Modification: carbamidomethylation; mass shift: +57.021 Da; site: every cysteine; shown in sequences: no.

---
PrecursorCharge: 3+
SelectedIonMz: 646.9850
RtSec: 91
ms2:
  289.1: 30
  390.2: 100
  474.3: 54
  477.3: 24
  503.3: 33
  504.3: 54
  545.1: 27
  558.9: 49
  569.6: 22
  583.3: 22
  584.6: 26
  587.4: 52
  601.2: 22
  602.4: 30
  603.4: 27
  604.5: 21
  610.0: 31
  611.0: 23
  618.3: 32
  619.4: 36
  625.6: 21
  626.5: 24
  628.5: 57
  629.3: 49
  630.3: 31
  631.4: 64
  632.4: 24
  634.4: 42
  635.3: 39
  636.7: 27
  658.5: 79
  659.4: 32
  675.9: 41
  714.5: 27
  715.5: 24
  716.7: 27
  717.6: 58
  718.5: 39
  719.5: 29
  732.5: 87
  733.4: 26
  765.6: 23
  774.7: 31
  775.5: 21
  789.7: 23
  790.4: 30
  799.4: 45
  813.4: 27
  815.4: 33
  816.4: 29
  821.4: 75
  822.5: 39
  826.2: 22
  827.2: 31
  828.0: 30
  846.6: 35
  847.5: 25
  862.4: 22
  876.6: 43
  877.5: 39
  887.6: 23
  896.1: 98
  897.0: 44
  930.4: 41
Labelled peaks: 289.1 = y_3 | 390.2 = y_4 | 503.3 = y_5 | 618.3 = y_6 | 504.3 = b_5 | 826.2 = b_15++
ID: LAVGYTLDELMN(deam)DITGGR (35%)
Observed mass: 1937.933 Da

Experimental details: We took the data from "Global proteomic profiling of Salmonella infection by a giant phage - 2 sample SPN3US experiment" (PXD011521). Proteins were subjected to digestion with trypsin. The data come from LTQ Orbitrap Velos. MS2 resolution: low (0.5 m/z tolerance).